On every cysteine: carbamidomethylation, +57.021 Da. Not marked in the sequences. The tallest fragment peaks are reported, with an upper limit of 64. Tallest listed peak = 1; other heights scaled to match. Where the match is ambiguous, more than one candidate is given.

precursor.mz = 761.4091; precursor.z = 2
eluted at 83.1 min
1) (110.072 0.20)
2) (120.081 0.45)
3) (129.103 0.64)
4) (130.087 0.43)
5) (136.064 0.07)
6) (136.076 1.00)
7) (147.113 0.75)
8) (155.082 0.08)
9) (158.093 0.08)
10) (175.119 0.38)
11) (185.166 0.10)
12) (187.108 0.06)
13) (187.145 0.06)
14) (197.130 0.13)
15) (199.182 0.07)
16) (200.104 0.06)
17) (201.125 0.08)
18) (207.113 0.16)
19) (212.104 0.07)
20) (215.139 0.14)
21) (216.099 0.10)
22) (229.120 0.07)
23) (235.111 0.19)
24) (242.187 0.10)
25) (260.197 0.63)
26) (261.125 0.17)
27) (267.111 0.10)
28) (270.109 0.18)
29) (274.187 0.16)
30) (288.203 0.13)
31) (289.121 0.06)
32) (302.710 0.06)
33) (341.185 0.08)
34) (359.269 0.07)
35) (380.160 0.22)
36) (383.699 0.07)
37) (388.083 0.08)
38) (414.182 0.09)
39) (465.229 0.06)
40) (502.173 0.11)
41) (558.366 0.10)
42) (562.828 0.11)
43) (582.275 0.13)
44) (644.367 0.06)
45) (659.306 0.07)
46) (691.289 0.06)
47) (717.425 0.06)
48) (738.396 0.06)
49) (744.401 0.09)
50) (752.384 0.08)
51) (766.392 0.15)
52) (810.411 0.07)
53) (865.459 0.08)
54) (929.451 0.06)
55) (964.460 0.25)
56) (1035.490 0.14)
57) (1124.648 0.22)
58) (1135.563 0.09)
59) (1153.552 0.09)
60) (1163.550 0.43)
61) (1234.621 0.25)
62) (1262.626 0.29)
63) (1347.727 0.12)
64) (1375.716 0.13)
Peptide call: FSYPTRPDAQVLK
Posterior probability: 99%
PTMs: none
Precursor mass error: +3.2 ppm
Backbone bonds with an ion: 8 of 12
Fragment ions: 120.081 (imm(F)), 129.103 (y1-H2O), 130.087 (y1-NH3), 136.076 (imm(Y)), 147.113 (y1), 200.104 (internal-AQ), 207.113 (a2), 235.111 (b2), 242.187 (y2-H2O), 260.197 (y2), 261.125 (internal-YP), 359.269 (y3), 380.160 (b3-H2O), 558.366 (y5), 562.828 (y10^2), 582.275 (b10^2), 644.367 (y11^2), 752.384 (b6), 964.460 (b8), 1035.490 (b9), 1124.648 (y10), 1135.563 (a10), 1163.550 (b10), 1262.626 (b11), 1375.716 (b12)

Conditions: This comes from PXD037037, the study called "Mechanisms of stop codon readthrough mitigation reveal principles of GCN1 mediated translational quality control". Organisms in this study: Caenorhabditis elegans and Homo sapiens. enzyme=trypsin. For these measurements the instrument was Q Exactive HF and fragmentation was done by HCD.